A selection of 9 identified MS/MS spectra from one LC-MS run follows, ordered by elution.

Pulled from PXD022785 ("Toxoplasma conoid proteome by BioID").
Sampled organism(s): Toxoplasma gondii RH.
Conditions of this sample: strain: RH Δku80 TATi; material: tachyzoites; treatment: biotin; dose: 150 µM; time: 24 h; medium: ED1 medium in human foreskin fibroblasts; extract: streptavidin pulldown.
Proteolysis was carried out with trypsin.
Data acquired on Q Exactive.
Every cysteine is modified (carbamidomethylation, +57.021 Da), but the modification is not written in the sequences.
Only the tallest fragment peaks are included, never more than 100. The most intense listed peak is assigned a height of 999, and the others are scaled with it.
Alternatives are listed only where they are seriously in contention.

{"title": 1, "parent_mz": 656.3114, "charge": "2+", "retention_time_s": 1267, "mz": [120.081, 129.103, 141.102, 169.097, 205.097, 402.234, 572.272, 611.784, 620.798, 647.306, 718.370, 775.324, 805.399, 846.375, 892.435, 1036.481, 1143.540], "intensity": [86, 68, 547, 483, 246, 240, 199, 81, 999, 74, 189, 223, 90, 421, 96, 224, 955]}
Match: FGAGSSSGSTAPSAK
Match probability: 90%
Could also be: none
Identified fragments:
mz,ion
120.081,immonium F
129.103,y(1)-H2O
205.097,b(2)
402.234,y(4)
647.306,parent-H2O++
718.370,y(8)
805.399,y(9)
892.435,y(10)
1036.481,y(12)

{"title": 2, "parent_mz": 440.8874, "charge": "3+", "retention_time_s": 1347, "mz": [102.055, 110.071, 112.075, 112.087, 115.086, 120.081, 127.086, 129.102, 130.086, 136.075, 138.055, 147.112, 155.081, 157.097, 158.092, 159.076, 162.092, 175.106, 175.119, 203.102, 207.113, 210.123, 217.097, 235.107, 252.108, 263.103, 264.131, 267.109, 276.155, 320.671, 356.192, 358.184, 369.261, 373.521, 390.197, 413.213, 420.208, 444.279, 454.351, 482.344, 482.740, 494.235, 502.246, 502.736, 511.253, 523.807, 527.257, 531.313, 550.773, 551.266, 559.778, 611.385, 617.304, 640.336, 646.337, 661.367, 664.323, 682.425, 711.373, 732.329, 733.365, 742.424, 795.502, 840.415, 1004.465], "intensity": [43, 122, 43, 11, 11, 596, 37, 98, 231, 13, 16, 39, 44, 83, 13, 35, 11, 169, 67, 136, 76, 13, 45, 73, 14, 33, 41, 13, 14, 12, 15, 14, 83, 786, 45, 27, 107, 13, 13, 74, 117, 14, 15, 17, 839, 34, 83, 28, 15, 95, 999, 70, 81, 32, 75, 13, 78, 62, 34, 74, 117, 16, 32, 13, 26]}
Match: TTPGGSRPMGGFR
Match probability: 90%
Could also be: none
Identified fragments:
mz,ion
112.087,immonium R-NH3
120.081,immonium F
127.086,internal PG-CO
155.081,internal PG
158.092,y(1)-NH3
175.106,a(2)
175.119,y(1)
203.102,b(2)
358.184,internal GGSR
373.521,y(11)+++
482.740,y(9)++
502.246,y(10)-H2O++
502.736,y(10)-NH3++
511.253,y(10)++
550.773,y(11)-H2O++
551.266,y(11)-NH3++
559.778,y(11)++
664.323,y(6)
1004.465,y(10)-NH3

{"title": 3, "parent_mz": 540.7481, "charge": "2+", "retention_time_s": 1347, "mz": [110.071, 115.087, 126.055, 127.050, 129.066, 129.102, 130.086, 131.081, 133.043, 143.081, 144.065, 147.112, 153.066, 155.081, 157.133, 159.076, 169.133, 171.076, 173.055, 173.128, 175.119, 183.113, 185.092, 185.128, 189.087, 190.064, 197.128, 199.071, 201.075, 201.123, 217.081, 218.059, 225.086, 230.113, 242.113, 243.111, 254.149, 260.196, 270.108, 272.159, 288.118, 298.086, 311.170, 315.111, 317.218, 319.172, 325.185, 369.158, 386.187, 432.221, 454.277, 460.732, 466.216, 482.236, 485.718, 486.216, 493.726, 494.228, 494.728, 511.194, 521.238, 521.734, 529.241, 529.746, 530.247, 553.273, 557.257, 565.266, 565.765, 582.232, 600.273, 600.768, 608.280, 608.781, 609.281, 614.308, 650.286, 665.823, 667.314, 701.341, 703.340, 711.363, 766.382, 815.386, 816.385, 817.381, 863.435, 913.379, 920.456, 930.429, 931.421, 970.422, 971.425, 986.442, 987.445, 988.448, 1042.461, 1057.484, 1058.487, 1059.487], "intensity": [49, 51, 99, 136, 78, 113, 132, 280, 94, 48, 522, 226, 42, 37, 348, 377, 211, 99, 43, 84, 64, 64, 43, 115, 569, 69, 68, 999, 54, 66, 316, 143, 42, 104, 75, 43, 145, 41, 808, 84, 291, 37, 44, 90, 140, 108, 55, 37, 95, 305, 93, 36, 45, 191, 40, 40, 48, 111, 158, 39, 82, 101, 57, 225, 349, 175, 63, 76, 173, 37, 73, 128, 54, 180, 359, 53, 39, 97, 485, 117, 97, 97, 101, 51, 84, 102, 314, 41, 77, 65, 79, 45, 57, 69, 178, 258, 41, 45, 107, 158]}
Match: CGPVNAYGSR
Match probability: 99%
Could also be: none
Identified fragments:
mz,ion
133.043,a(1)
175.119,y(1)
190.064,a(2)
218.059,b(2)
315.111,b(3)
319.172,y(3)
432.221,y(8)++
460.732,y(9)++
482.236,y(4)
511.194,b(5)-NH3
553.273,y(5)
582.232,b(6)-NH3
650.286,y(6)-NH3
667.314,y(6)
766.382,y(7)
863.435,y(8)
920.456,y(9)
Another precursor seems to contribute: DTAISAAGNNSCHGIK, charge 3, m/z 539.25; its peaks: y(1) 147.112, b(2) 217.081, y(2) 260.196, b(3) 288.118, y(3) 317.218, y(4) 454.277, y(5) 614.308, y(6) 701.341, y(7) 815.386, y(9) 986.442, y(10) 1057.484

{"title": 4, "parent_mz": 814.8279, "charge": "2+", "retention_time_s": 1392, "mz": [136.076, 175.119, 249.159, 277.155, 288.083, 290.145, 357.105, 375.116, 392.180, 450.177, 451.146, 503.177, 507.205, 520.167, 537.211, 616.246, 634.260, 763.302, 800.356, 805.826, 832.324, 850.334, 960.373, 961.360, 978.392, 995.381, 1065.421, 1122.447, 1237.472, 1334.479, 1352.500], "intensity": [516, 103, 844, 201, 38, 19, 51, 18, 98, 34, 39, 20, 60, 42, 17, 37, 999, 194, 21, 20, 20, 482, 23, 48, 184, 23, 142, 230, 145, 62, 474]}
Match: YIDDGSQSEPSCDR
Match probability: 99%
Could also be: none
Identified fragments:
mz,ion
136.076,immonium Y
175.119,y(1)
249.159,a(2)
277.155,b(2)
288.083,internal DDG
290.145,y(2)
375.116,internal DDGS
392.180,b(3)
450.177,y(3)
507.205,b(4)
537.211,y(4)
616.246,y(5)-H2O
634.260,y(5)
763.302,y(6)
805.826,parent-H2O++
832.324,y(7)-H2O
850.334,y(7)
960.373,y(8)-H2O
961.360,y(8)-NH3
978.392,y(8)
1065.421,y(9)
1122.447,y(10)
1237.472,y(11)
1334.479,y(12)-H2O
1352.500,y(12)

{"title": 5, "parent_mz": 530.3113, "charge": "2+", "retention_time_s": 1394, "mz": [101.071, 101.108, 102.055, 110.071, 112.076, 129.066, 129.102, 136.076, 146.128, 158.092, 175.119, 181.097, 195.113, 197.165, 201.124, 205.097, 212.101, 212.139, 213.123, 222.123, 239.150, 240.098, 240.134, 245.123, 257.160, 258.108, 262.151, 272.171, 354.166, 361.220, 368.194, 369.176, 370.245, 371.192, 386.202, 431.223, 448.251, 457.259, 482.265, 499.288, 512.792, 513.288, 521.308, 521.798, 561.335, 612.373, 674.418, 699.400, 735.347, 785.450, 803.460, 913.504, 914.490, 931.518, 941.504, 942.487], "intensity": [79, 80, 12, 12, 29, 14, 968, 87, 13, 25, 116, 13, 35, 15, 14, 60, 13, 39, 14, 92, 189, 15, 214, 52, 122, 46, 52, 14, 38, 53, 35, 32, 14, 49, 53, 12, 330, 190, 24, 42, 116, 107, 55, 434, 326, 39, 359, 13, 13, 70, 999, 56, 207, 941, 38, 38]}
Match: KQELLSVSR
Match probability: 99%
Could also be: none
Identified fragments:
mz,ion
101.071,immonium Q
101.108,a(1)
102.055,immonium E
158.092,y(1)-NH3
175.119,y(1)
201.124,internal LS
239.150,b(2)-H2O
240.098,internal QE-H2O
240.134,b(2)-NH3
245.123,y(2)-NH3
257.160,b(2)
258.108,internal QE
262.151,y(2)
361.220,y(3)
368.194,b(3)-H2O
369.176,b(3)-NH3
371.192,internal QEL
386.202,b(3)
431.223,y(4)-NH3
448.251,y(4)
457.259,y(8)-H2O++
482.265,b(4)-NH3
499.288,b(4)
521.308,parent-H2O++
521.798,parent-NH3++
561.335,y(5)
612.373,b(5)
674.418,y(6)
699.400,b(6)
785.450,y(7)-H2O
803.460,y(7)
913.504,y(8)-H2O
914.490,y(8)-NH3
931.518,y(8)

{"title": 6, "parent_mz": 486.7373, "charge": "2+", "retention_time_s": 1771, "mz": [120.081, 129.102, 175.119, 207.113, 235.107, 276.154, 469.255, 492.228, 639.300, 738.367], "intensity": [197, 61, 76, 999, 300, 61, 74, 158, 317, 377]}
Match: SFVFSEEK
Match probability: 99%
Could also be: none
Identified fragments:
mz,ion
120.081,immonium F
129.102,y(1)-H2O
207.113,a(2)
235.107,b(2)
276.154,y(2)
492.228,y(4)
639.300,y(5)
738.367,y(6)

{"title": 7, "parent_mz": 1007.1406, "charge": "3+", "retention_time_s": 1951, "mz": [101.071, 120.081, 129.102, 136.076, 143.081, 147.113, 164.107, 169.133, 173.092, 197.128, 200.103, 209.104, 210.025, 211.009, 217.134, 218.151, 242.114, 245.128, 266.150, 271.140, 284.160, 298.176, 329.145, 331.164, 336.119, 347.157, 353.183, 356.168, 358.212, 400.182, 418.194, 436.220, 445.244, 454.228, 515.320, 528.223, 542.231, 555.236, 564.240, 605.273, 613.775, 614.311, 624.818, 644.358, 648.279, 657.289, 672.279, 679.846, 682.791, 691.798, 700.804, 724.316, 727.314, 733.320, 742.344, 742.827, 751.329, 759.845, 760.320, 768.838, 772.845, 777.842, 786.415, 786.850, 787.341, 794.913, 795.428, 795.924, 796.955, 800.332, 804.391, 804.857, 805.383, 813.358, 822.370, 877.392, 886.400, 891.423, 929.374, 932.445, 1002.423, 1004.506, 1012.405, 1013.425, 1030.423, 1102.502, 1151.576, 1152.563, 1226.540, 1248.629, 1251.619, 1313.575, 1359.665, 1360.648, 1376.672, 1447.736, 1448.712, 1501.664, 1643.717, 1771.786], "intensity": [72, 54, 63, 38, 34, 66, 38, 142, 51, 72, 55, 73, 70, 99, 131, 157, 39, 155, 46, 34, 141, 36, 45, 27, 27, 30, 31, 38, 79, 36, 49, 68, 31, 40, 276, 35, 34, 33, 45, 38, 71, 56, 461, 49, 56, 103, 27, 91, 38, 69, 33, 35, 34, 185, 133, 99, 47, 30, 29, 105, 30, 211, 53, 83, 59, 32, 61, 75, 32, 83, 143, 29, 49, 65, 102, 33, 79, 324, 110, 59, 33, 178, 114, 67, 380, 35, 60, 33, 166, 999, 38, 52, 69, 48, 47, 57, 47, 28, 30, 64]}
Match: AHFGDSGQETPVSSTAAQPFLSCEPTVAK
Match probability: 99%
Could also be: none
Identified fragments:
mz,ion
101.071,immonium Q
120.081,immonium F
129.102,y(1)-H2O
143.081,internal AA
147.113,y(1)
169.133,internal PV-CO
173.092,internal TA
197.128,internal PV
200.103,internal AQ
209.104,b(2)
217.134,internal PF-CO
218.151,y(2)
245.128,internal PF
266.150,internal PVS-H2O
271.140,internal AAQ
284.160,internal PVS
298.176,internal TPV
331.164,internal STAA
347.157,internal SSTA
356.168,b(3)
358.212,internal PFL
445.244,internal PFLS
515.320,y(5)
528.223,b(5)
555.236,b(11)-H2O++
564.240,b(11)++
605.273,internal PFLSC
613.775,b(12)++
624.818,y(11)++
644.358,y(6)
648.279,b(13)-H2O++
657.289,b(13)++
672.279,b(7)
679.846,y(12)-H2O++
691.798,b(14)-H2O++
700.804,b(14)++
742.827,b(15)-NH3++
751.329,b(15)++
777.842,b(16)-H2O++
786.850,b(16)++
800.332,b(8)
804.391,y(7)
813.358,b(17)-H2O++
822.370,b(17)++
877.392,b(18)-H2O++
886.400,b(18)++
891.423,y(8)
929.374,b(9)
1002.423,a(10)
1004.506,y(9)
1012.405,b(10)-H2O
1030.423,b(10)
1151.576,y(10)
1226.540,b(12)
1248.629,y(11)
1313.575,b(13)
1359.665,y(12)-NH3
1376.672,y(12)
1447.736,y(13)
1501.664,b(15)
1643.717,b(17)
1771.786,b(18)

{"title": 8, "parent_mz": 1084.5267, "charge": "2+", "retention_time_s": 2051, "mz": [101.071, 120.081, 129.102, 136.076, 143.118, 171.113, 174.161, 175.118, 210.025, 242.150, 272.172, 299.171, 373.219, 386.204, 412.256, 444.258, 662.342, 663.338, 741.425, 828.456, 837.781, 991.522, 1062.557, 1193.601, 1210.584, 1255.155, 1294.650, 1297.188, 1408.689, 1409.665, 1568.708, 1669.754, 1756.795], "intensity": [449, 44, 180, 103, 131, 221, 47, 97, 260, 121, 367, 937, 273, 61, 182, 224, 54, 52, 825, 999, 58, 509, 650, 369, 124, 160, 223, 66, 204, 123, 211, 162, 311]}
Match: GLQISTCNTMAYSPSLATPR
Match probability: 99%
Could also be: none
Identified fragments:
mz,ion
101.071,immonium Q
136.076,immonium Y
143.118,a(2)
171.113,b(2)
175.118,y(1)
242.150,internal LQ
272.172,y(2)
299.171,b(3)
373.219,y(3)
412.256,b(4)
444.258,y(4)
741.425,y(7)
828.456,y(8)
991.522,y(9)
1062.557,y(10)
1193.601,y(11)
1294.650,y(12)
1408.689,y(13)
1568.708,y(14)
1669.754,y(15)
1756.795,y(16)

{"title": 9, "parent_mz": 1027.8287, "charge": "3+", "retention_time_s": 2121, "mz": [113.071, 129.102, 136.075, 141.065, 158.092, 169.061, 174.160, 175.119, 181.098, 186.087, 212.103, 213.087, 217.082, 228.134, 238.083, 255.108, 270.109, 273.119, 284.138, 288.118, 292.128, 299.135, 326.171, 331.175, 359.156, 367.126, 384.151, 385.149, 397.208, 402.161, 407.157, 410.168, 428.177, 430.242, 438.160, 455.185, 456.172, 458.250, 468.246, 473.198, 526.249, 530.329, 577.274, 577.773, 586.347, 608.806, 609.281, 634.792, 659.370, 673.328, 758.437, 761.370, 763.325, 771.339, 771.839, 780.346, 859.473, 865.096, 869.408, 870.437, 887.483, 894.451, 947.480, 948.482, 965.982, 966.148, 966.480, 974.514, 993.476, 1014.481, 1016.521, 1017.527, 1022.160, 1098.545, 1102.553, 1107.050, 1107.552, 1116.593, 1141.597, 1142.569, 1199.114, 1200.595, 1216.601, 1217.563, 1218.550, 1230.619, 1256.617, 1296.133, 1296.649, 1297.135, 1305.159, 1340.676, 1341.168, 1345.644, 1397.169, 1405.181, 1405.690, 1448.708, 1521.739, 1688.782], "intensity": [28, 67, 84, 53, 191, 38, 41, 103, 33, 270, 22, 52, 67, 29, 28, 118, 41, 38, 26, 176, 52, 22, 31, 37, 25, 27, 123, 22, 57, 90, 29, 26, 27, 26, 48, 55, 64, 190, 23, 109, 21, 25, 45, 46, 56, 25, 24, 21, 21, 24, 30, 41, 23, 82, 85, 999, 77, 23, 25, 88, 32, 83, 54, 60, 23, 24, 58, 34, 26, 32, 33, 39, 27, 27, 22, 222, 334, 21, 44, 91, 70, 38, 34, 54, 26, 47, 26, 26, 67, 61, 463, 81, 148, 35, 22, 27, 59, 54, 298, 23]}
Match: NASEAPDLAPWLKDEVENQDSSVKPWR
Match probability: 90%
Could also be: none
Identified fragments:
mz,ion
158.092,a(2)
169.061,b(2)-NH3
175.119,y(1)
186.087,b(2)
213.087,internal PD
217.082,internal SE
255.108,b(3)-H2O
270.109,internal ASE-H2O
273.119,b(3)
284.138,internal PW
288.118,internal ASE
326.171,internal PDL
359.156,internal ASEA
384.151,b(4)-H2O
397.208,internal APDL
402.161,b(4)
430.242,y(7)++
455.185,b(5)-H2O
456.172,b(5)-NH3
458.250,y(3)
473.198,b(5)
586.347,y(4)
608.806,y(10)++
673.328,y(11)++
780.346,b(8)-H2O
859.473,y(7)
869.408,b(9)
974.514,y(8)
1022.160,parent-NH3+++
1098.545,y(18)-NH3++
1102.553,y(9)
1107.050,y(18)++
1107.552,y(18)++ M+1
1142.569,y(19)++
1199.114,y(20)++
1216.601,y(10)
1256.617,y(21)++
1296.133,y(22)-H2O++
1296.649,y(22)-NH3++
1305.159,y(22)++
1340.676,y(23)++
1341.168,y(23)++ M+1
1345.644,y(11)
1405.181,y(24)++
1405.690,y(24)++ M+1
1448.708,y(25)++
1688.782,y(14)